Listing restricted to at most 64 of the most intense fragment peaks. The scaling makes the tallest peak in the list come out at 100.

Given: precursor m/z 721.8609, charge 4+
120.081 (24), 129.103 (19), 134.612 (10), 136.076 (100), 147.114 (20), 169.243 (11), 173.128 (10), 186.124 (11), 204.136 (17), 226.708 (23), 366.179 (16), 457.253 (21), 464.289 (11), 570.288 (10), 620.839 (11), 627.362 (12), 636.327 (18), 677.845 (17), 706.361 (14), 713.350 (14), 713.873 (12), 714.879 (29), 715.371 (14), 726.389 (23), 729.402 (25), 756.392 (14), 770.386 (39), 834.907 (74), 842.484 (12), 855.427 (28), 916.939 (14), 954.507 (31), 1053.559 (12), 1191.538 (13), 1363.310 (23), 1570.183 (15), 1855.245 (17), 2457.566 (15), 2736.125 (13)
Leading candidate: VEHINLH(cam)PELDGQEYVVEFDFLGK (45%); or VEHINLHPELD(cam)GQEYVVEFDFLGK (10%); or VEHINLHPE(cam)LDGQEYVVEFDFLGK (10%); or other (35%)
Precursor neutral mass: 2883.414 Da
Explained peaks, assuming the first: 136.08 = imm. Y, 834.91 = b14++, 770.39 = b13++, 954.51 = y8, 855.43 = y7, 120.08 = imm. F, 726.39 = y6, 147.11 = y1, 129.10 = y1-H2O, 677.85 = b11++, 204.14 = y2, 366.18 = b3, 706.36 = b12++, 1053.56 = y9, 186.12 = y2-H2O, 464.29 = y4

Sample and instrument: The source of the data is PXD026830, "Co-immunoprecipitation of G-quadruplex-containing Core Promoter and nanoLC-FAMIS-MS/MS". Sampled organism(s): Homo sapiens. Conditions of this sample: strain: HEK293T; material: nuclear extract; extract: pull-down with biotinylated G4-containing core promoter DNA; treatment: vehicle (DMSO). Proteins were cut into peptides with trypsin. How were the spectra acquired? On Orbitrap Exploris 480, using HCD.